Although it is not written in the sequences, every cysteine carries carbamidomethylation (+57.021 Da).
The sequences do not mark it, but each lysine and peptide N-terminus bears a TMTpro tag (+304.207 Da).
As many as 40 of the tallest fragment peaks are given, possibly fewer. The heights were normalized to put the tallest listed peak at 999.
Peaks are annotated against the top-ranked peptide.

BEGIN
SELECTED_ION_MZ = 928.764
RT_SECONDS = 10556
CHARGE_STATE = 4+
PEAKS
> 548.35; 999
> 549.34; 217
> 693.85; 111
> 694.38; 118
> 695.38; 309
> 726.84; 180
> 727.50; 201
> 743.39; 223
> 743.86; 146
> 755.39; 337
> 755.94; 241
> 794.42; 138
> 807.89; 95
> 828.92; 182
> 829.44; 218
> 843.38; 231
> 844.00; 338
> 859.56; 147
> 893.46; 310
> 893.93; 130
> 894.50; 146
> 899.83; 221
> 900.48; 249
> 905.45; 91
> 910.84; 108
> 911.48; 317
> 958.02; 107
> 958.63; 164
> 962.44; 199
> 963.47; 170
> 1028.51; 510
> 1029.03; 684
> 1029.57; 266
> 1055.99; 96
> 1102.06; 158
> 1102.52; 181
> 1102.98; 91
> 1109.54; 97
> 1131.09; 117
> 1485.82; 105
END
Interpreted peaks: {"548.35": "y2", "549.34": "y2 iso1", "695.38": "y3", "726.84": "y10^2", "755.39": "y11^2", "794.42": "y4", "828.92": "y12^2", "843.38": "b14^2", "859.56": "b6", "893.46": "y5", "900.48": "b15^2", "958.02": "y14^2", "958.63": "b7", "1029.03": "b17^2", "1102.52": "b18^2", "1131.09": "b19^2", "1485.82": "b12"}
Peptide: GLIDGVVEADLVEALQEFGPISYVVVM(ox)PK - probable
Mods: oxidation on M27 | Elemental formula: C158[13C]14H277N33[15N]4O50S | Theoretical neutral mass: 3711.0342 Da | Share of listed intensity explained: 52% | Bond coverage: 12 of 28 | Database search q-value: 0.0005 | Protein match: Heterogeneous nuclear ribonucleoprotein L (HNRNPL, P14866) | Organism: Homo sapiens

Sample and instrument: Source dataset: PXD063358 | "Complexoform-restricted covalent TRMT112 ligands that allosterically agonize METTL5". Taxon: Homo sapiens. The sample: strain: Ramos; material: cells; extract: streptavidin enrichment of probe-labelled proteins (protein-directed ABPP); method: TMT multiplex, MS3, Orbitrap; multiplexed conditions: DMSO or competitors FWG-1A, FWG-1B, FWG-2A, FWG-2B (50 µM, 3 h) followed by alkyne probes FWG-3A, FWG-3B, FWG-4A, FWG-4B (10 µM, 1 h); fraction: 08. The protease here was trypsin. The fragmentation method was CID. Fragments were measured at unit resolution, so match them within 0.5 m/z.